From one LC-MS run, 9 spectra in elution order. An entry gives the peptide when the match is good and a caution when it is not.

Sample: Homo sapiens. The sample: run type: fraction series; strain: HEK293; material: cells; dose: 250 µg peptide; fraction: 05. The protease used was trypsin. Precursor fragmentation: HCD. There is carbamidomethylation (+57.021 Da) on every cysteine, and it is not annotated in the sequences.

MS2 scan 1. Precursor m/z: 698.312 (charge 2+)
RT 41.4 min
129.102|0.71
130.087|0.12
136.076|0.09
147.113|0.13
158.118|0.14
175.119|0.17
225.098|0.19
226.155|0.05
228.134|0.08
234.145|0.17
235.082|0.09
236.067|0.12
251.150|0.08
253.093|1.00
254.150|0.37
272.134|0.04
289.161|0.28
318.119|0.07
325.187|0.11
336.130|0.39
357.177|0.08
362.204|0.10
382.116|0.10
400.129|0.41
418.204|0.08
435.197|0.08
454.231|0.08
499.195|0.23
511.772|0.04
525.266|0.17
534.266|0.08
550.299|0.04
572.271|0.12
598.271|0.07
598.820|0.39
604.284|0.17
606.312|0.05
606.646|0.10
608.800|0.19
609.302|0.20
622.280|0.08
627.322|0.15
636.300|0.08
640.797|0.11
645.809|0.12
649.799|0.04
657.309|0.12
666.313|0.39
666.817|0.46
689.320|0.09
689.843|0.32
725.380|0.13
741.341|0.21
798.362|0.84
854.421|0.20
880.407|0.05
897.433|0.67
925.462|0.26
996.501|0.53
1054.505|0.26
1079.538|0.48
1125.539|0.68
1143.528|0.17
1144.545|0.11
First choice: DHM[Oxidation]VVGHWENR - high
Calculated mass: 1394.6150 Da | Protein: Unhealthy ribosome biogenesis protein 2 homolog (URB2, Q14146)
Fragment assignments:
175.119,y1
289.161,y2
418.204,y3
604.284,y4
741.341,y5
798.362,y6
897.433,y7
996.501,y8
1143.528,y9
572.271,y9^2+
640.797,y10^2+
253.093,b2
400.129,b3
499.195,b4
598.271,b5
272.134,y2-17
880.407,y7-17
1079.538,y9-64
608.800,y10-64^2+
235.082,b2-18
336.130,b3-64
382.116,b3-18
435.197,b4-64
534.266,b5-64
225.098,a2
666.313,precursor-64^2+
609.302,y10-64^2+ 13C
666.817,precursor-64^2+ 13C

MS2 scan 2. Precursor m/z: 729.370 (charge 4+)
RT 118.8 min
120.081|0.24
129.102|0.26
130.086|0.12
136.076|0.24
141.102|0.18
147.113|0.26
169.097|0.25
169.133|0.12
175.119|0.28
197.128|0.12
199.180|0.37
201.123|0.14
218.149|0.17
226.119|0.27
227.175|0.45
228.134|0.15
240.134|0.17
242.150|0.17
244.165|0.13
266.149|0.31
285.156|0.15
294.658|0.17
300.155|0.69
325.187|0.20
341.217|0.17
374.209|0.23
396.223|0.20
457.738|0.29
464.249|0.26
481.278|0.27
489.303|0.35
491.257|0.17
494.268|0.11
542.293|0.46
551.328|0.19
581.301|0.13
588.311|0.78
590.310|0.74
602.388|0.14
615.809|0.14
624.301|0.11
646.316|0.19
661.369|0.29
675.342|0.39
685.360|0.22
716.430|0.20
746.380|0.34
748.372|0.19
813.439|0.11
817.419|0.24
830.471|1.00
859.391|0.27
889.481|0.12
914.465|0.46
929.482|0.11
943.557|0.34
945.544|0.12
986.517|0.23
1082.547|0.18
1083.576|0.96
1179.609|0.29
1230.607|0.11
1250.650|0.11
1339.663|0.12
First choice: IGNPVPYNEGLGQPQ[Deamidated]VAPPAPAASPAASSR - low; or IGNPVPYN[Deamidated]EGLGQPQVAPPAPAASPAASSR - very low; or IGNPVPYNEGLGQ[Deamidated]PQVAPPAPAASPAASSR - very low; or IGNPVPYNEGLGQPQVAPPAPAASPAASSR picked at isotope +1 - very low
Protein: Replication protein A 70 kDa DNA-binding subunit (RPA1, P27694)
Fragment assignments under the best match:
175.119,y1
491.257,y5
588.311,y6
294.658,y6^2+
675.342,y7
746.380,y8
817.419,y9
914.465,y10
457.738,y10^2+
1179.609,y13
590.310,y13^2+
1250.650,y14
285.156,b3
481.278,b5
1339.663,b13
581.301,y13-18^2+
464.249,b5-17
228.134,int(GLG)
240.134,int(APA)
266.149,int(APP)
300.155,int(EGL)
396.223,int(LGQP)
136.076,Y immonium

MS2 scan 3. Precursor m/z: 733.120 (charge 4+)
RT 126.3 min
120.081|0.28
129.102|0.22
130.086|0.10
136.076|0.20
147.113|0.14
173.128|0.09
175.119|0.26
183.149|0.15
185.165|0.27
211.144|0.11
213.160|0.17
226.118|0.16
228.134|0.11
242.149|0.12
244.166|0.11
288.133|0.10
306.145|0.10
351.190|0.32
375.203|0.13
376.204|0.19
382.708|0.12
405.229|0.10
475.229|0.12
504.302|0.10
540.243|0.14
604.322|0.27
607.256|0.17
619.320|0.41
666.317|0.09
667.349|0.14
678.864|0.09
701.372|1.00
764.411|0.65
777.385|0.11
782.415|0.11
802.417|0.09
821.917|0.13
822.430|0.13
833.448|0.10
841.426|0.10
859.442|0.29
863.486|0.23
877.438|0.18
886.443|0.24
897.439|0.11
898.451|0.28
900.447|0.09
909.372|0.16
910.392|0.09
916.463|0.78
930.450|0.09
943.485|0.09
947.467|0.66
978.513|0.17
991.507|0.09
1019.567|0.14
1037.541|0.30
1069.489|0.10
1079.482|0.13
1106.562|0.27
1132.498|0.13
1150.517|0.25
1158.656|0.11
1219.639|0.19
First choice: VIQPHGGGSNPLEGTQHLQDVPYVMVR picked at isotope +1 - medium; or VIQPHGGGSN[Deamidated]PLEGTQHLQDVPYVMVR - very low; or VIQ[Deamidated]PHGGGSNPLEGTQHLQDVPYVMVR - very low
Protein: Desmoglein-2 (DSG2, Q14126)
Fragment assignments under the best match:
175.119,y1
405.229,y3
504.302,y4
667.349,y5
764.411,y6
382.708,y6^2+
863.486,y7
978.513,y8
1106.562,y9
1219.639,y10
678.864,y11^2+
821.917,y14^2+
886.443,y15^2+
991.507,y17^2+
213.160,b2
947.467,b10
877.438,y15-18^2+
930.450,b10-17
185.165,a2
136.076,Y immonium

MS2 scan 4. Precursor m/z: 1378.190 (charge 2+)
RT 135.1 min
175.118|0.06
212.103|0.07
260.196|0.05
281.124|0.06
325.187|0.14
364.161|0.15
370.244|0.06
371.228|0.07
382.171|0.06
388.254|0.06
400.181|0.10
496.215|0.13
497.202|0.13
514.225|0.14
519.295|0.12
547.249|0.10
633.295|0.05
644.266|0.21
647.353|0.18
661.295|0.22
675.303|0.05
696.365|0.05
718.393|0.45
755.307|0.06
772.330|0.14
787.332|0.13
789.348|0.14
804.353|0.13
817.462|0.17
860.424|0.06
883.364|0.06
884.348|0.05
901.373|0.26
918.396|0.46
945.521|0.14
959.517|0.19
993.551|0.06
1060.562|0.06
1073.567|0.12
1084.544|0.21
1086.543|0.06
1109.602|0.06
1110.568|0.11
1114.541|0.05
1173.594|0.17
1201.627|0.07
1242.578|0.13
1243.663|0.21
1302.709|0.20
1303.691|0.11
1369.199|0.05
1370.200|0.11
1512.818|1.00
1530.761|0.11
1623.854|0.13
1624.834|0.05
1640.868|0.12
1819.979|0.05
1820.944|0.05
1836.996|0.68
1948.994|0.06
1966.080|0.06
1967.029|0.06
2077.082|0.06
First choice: NPSTNFQEPVQPLTQQQVAQMQLK picked at isotope +1 - fairly high
Calculated mass: 2753.3807 Da | Protein: Spermidine synthase (SRM, P19623)
Fragment assignments:
260.196,y2
388.254,y3
519.295,y4
647.353,y5
718.393,y6
817.462,y7
945.521,y8
1073.567,y9
1201.627,y10
1512.818,y13
1640.868,y14
1836.996,y16
212.103,b2
400.181,b4
514.225,b5
661.295,b6
789.348,b7
918.396,b8
1242.578,b11
370.244,y3-18
371.228,y3-17
1623.854,y14-17
1819.979,y16-17
1948.994,y17-17
2077.082,y18-17
281.124,b3-18
382.171,b4-18
496.215,b5-18
497.202,b5-17
644.266,b6-17
772.330,b7-17
901.373,b8-17
633.295,a6
1369.199,precursor-17^2+
325.187,int(PVQ)
547.249,int(PSTNF)
696.365,int(PLTQQQ)

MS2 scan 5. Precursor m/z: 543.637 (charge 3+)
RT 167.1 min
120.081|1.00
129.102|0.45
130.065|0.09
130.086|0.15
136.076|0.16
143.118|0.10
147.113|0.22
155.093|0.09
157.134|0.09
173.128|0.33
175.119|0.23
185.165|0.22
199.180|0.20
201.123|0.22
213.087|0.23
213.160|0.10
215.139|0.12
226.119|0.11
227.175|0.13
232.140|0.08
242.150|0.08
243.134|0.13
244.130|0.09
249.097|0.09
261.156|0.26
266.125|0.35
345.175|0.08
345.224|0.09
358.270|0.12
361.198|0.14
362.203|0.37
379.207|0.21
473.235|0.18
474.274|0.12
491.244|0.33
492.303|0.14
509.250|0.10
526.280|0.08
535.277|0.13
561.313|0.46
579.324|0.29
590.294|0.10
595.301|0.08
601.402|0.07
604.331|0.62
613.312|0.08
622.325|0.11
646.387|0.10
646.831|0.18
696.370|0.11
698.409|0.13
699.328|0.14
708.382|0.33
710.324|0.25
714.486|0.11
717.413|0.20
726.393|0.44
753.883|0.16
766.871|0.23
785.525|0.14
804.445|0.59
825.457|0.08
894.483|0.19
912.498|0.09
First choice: HQLLSFVSLLETNK - high
Calculated mass: 1627.8934 Da | Protein: Probable ATP-dependent RNA helicase DHX34 (DHX34, Q14147)
Fragment assignments:
147.113,y1
261.156,y2
362.203,y3
491.244,y4
604.331,y5
717.413,y6
804.445,y7
266.125,b2
379.207,b3
579.324,b5
726.393,b6
825.457,b7
912.498,b8
129.102,y1-18
130.086,y1-17
244.130,y2-17
345.175,y3-17
473.235,y4-18
249.097,b2-17
361.198,b3-18
561.313,b5-18
708.382,b6-18
894.483,b8-18
173.128,int(LS-28)
199.180,int(LL-28)
201.123,int(LS)
215.139,int(LE-28)
227.175,int(LL)
242.150,int(QL)
243.134,int(LE)
120.081,F immonium

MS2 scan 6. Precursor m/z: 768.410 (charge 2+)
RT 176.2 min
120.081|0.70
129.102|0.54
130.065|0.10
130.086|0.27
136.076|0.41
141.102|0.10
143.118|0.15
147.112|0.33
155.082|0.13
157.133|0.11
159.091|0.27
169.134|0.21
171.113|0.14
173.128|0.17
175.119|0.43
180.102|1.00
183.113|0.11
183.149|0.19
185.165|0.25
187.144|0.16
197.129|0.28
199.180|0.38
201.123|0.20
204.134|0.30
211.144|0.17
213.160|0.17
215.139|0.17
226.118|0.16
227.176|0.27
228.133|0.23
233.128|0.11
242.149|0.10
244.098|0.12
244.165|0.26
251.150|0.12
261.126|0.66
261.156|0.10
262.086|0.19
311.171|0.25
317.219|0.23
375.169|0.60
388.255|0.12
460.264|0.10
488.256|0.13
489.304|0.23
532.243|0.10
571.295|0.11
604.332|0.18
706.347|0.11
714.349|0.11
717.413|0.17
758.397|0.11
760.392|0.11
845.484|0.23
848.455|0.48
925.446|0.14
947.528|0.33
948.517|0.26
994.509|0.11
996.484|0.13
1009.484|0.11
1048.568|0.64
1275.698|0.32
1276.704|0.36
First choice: IM[Oxidation]NLTVMLDTALGK - high
Calculated mass: 1534.8099 Da | Protein: NudC domain-containing protein 1 (NUDCD1, Q96RS6)
Fragment assignments:
147.112,y1
204.134,y2
317.219,y3
388.255,y4
489.304,y5
604.332,y6
717.413,y7
848.455,y8
947.528,y9
1048.568,y10
1275.698,y12
261.126,b2
375.169,b3
488.256,b4
129.102,y1-18
130.086,y1-17
197.129,b2-64
311.171,b3-64
571.295,b5-18
233.128,a2
242.149,int(ALG)
1276.704,y12 13C

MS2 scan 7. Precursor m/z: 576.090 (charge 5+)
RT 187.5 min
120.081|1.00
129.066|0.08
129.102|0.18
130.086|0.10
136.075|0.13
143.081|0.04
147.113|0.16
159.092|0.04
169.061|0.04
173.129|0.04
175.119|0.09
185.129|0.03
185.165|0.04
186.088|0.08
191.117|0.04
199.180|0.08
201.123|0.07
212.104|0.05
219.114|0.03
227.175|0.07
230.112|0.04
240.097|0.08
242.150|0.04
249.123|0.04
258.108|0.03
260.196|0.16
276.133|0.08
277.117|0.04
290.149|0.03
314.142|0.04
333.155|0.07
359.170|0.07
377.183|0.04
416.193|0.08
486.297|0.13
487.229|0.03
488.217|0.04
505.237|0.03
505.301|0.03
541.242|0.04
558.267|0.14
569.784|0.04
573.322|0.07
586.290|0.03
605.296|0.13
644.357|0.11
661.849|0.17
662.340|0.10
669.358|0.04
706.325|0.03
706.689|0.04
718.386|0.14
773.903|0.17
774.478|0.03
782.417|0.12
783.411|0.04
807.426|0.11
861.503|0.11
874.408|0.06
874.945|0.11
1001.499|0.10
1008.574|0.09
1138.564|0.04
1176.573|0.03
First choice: AGTFQAFEQFGQQLLAHGHYASPEIK picked at isotope +1 - fairly high
Calculated mass: 2874.4089 Da | Protein: Spectrin alpha chain, non-erythrocytic 1 (SPTAN1, Q13813)
Fragment assignments:
147.113,y1
260.196,y2
486.297,y4
573.322,y5
644.357,y6
807.426,y7
1001.499,y9
1138.564,y10
569.784,y10^2+
605.296,y11^2+
661.849,y12^2+
718.386,y13^2+
782.417,y14^2+
874.945,y16^2+
129.066,b2
230.112,b3
377.183,b4
505.237,b5
129.102,y1-18
130.086,y1-17
773.903,y14-17^2+
212.104,b3-18
359.170,b4-18
487.229,b5-18
488.217,b5-17
558.267,b6-18
706.325,b7-17
185.129,int(LA)
186.088,int(GQ)
191.117,int(AF-28)
199.180,int(LL-28)
219.114,int(AF)
227.175,int(LL)
240.097,int(EQ-18)
242.150,int(QL)
249.123,int(TF)
258.108,int(EQ)
276.133,int(FQ)
277.117,int(FE)
314.142,int(GQQ)
333.155,int(QFG)
120.081,F immonium
136.075,Y immonium

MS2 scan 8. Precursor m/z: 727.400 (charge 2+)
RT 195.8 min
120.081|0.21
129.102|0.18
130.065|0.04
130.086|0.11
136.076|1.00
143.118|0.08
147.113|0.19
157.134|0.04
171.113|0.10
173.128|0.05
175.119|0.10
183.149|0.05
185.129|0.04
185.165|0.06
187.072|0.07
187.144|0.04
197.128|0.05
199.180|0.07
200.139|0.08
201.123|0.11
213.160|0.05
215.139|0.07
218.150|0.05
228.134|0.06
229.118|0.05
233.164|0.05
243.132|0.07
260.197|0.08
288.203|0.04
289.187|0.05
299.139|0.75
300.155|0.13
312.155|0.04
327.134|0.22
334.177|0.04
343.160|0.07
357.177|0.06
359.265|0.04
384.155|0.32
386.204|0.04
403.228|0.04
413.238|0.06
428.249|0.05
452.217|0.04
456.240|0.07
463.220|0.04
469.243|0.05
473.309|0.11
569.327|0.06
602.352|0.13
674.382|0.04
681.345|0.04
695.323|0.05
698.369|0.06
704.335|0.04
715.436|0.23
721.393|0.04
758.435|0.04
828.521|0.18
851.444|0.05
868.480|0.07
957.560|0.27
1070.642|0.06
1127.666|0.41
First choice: YYGLQ[Deamidated]ILENVIK - high
Calculated mass: 1452.7864 Da | Protein: Exportin-1 (XPO1, O14980)
Fragment assignments:
147.113,y1
260.197,y2
359.265,y3
473.309,y4
602.352,y5
715.436,y6
828.521,y7
957.560,y8
1070.642,y9
1127.666,y10
327.134,b2
384.155,b3
129.102,y1-18
130.086,y1-17
299.139,a2
143.118,int(GL-28)
171.113,int(GL)
185.165,int(VI-28)
213.160,int(VI)
215.139,int(LQ[Deamidated]-28)
243.132,int(LQ[Deamidated])
300.155,int(GLQ[Deamidated])
334.177,int(YGL)
343.160,int(ENV)
357.177,int(LEN)
413.238,int(GLQ[Deamidated]I)
463.220,int(YGLQ[Deamidated])
136.076,Y immonium

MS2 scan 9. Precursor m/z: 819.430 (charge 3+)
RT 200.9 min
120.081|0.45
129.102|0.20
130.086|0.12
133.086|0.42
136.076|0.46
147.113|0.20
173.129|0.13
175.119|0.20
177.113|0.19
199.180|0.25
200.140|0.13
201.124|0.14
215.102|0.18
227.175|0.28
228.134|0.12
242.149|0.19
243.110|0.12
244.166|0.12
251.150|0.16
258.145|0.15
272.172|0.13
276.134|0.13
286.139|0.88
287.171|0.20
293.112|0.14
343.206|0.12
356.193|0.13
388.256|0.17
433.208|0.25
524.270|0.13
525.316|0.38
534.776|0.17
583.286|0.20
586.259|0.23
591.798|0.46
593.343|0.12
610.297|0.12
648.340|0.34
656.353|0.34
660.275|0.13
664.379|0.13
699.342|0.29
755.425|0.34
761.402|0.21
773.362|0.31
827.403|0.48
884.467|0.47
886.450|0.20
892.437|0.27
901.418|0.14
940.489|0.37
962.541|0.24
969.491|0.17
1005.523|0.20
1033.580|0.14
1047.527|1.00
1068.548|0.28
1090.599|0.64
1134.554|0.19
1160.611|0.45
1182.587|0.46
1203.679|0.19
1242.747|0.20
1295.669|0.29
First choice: VDAYHLQLQNLLYEVMHLQK picked at isotope +1 - fairly high
Calculated mass: 2454.2730 Da | Protein: THO complex subunit 5 (THOC5, Q13769)
Fragment assignments:
147.113,y1
388.256,y3
525.316,y4
656.353,y5
755.425,y6
884.467,y7
1047.527,y8
524.270,y8^2+
1160.611,y9
215.102,b2
286.139,b3
586.259,b5
699.342,b6
827.403,b7
940.489,b8
1068.548,b9
534.776,b9^2+
1182.587,b10
591.798,b10^2+
1295.669,b11
648.340,b11^2+
129.102,y1-18
130.086,y1-17
583.286,b10-17^2+
258.145,a3
199.180,int(LL-28)
200.140,int(NL-28)
227.175,int(LL)
228.134,int(NL)
242.149,int(LQ)
243.110,int(QN)
251.150,int(HL)
293.112,int(YE)
356.193,int(LQN)
136.076,Y immonium